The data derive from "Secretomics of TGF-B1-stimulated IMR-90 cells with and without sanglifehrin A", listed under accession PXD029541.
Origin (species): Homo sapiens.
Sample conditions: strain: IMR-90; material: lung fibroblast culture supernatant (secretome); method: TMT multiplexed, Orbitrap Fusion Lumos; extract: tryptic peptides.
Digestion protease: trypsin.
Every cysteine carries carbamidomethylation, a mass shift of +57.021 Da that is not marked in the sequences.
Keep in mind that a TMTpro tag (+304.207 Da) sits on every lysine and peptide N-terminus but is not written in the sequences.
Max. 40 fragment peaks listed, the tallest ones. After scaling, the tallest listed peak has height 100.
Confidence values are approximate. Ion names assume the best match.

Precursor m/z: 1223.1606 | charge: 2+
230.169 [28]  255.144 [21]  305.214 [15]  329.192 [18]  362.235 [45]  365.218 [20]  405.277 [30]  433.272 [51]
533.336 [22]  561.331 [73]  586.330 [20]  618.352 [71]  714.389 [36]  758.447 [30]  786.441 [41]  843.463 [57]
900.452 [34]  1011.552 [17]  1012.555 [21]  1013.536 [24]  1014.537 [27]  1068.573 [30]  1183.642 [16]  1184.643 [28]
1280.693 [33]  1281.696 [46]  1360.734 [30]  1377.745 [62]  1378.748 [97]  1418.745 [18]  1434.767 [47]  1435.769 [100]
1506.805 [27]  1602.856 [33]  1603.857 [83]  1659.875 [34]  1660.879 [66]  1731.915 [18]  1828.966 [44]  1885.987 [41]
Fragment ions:
y(2)-NH3: 255.144
cleaved tag: 305.214
y(3): 329.192
b(1): 362.235
internal PPGL: 365.218
a(2): 405.277
b(2): 433.272
a(3): 533.336
b(3): 561.331
y(6): 586.330
b(4): 618.352
y(7): 714.389
a(6): 758.447
b(6): 786.441
b(7): 843.463
y(9): 900.452
b(9): 1011.552
b(9) isotope: 1012.555
y(10): 1013.536
y(10) isotope: 1014.537
b(10): 1068.573
y(12): 1183.642
y(13): 1280.693
y(13) isotope: 1281.696
y(14): 1377.745
y(14) isotope: 1378.748
y(15): 1434.767
y(17): 1602.856
y(18): 1659.875
y(18) isotope: 1660.879
Top candidate: GAQGPAGPAGPPGLIGEQGISGPR (99%)
PTMs: only the fixed ones
Monoisotopic mass: 2444.3097 Da
Cleavages seen: 15 of 23
Precursor neutral mass: 2444.307 Da
Order not shown by the fragments: P5-A6, P8-A9, G13-L14, G16-E17, G19-S21, G22-R24